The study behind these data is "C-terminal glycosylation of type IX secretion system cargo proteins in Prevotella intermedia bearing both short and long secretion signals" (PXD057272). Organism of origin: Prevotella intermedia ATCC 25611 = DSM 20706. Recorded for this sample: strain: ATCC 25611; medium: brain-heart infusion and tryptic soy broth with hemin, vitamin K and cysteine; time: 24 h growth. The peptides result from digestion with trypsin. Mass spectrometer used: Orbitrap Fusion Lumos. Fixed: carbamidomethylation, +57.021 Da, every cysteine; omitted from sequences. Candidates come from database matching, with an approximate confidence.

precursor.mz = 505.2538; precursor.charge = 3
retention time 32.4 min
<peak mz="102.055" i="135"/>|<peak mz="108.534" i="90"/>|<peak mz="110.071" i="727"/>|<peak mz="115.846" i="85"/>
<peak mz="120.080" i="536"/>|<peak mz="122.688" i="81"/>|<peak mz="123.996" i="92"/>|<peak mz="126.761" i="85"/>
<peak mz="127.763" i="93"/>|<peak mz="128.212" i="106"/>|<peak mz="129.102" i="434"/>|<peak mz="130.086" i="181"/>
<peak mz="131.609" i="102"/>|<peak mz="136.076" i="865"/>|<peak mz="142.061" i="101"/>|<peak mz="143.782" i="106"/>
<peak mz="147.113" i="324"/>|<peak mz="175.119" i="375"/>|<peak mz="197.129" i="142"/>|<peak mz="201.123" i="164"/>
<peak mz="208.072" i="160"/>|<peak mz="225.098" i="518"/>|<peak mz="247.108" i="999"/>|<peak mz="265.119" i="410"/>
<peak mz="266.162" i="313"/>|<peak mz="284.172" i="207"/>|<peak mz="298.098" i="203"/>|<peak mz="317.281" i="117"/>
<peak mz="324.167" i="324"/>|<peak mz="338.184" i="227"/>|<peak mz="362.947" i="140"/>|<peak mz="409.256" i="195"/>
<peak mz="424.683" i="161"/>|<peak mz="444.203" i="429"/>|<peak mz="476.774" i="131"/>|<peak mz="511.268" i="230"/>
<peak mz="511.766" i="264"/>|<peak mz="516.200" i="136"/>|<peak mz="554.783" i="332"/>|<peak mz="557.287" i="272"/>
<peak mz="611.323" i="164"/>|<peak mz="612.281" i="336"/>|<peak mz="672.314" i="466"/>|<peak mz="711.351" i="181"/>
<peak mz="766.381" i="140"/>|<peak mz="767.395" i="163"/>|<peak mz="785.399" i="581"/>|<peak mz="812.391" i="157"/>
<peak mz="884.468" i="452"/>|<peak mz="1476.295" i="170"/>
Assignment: EYLSHVIDLCHK
Conf.: very strong, 99%
Calculated monoisotopic mass: 1512.7395 Da
Bonds covered: 10 of 11
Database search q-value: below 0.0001
Order not fixed by the main ion series: E1-Y2
Labelled peaks: 147.113 [y1] | 284.172 [y2] | 444.203 [y3] | 557.287 [y4] | 672.314 [y5] | 785.399 [y6] | 884.468 [y7] | 511.268 [y8++] | 554.783 [y9++] | 611.323 [y10++] | 129.102 [y1-H2O] | 130.086 [y1-NH3] | 266.162 [y2-H2O] | 767.395 [y6-H2O] | 612.281 [b5-H2O] | 711.351 [b6-H2O] | 102.055 [a1] | 265.119 [a2] | 201.123 [LS internal] | 225.098 [SH internal] | 298.098 [CH internal] | 324.167 [SHV internal] | 338.184 [LSH internal] | 110.071 [immonium H] | 136.076 [immonium Y] | 511.766 [y8++ iso1]